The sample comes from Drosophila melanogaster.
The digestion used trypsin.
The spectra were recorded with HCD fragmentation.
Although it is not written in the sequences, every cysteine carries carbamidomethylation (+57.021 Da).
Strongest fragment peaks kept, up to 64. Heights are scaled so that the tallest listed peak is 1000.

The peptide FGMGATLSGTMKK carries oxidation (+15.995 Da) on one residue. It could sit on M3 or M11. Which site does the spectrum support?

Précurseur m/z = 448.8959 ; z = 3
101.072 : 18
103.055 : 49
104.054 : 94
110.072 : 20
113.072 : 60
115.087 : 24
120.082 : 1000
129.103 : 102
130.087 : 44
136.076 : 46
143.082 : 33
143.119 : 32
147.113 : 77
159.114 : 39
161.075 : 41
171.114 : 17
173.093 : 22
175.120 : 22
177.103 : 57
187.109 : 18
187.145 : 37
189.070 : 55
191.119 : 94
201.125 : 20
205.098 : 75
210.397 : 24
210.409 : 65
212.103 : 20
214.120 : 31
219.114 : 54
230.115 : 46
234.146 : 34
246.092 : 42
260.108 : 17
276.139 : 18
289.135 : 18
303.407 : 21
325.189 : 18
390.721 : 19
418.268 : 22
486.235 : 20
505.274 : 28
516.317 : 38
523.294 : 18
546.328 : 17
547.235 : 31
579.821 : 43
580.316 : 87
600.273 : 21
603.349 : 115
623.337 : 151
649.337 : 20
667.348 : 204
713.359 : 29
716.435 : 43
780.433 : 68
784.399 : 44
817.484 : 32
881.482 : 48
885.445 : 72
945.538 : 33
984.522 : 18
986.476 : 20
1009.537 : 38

What is seen for y5 at 580.316, y6 at 667.348 and y7 at 780.433 fits M11 and does not fit M3. So it is M11: FGMGATLSGTM[Oxidation]KK.

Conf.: confident
Assignments:
mz,ion
120.08,imm F
667.35,y6
603.35,y6-CH4SO
129.10,y1-H2O
104.05,imm M
580.32,y5
147.11,y1
205.10,b2
780.43,y7
177.10,a2
189.07,internal GM
881.48,y8
230.12,internal GAT
130.09,y1-NH3
716.44,y7-CH4SO
246.09,internal GMG
161.08,internal GM-CO
516.32,y5-CH4SO
1009.54,y10
945.54,y10-CH4SO
817.48,y8-CH4SO
547.24,b6-H2O
505.27,y10²⁺
173.09,internal AT
649.34,y6-H2O
212.10,internal GAT-H2O
201.13,internal LS
390.72,y7²⁺
523.29,y4
276.14,internal M[Oxidation]K
260.11,internal MGA